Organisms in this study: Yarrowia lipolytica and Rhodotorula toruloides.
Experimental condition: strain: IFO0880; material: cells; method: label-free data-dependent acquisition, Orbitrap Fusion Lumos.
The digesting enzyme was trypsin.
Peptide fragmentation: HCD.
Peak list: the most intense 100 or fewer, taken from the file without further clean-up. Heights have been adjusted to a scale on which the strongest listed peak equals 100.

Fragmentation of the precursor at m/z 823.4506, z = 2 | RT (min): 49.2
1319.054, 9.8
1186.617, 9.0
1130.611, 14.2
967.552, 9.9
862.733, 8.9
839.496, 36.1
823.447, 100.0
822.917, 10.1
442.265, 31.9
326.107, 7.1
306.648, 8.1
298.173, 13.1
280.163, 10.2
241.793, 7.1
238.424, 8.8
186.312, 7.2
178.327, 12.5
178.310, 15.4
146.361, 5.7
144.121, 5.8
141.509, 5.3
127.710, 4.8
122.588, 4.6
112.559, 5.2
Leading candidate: PSLFAYQPATKPPTK (strong)
Modified residues: none
Calculated monoisotopic mass: 1644.8875 Da
Neutral mass: 1644.887 Da
Residues the ladder does not order: P1-L3, F4-A5, P8-K11, P12-K15
Assignments: y4 442.265 | y8 839.496 | y9 +Q 967.552 | y10 +Y 1130.611 | b3 +PSL 298.173 | b3-H2O 280.163 | b11-H2O 1186.617 | prec²⁺ 823.447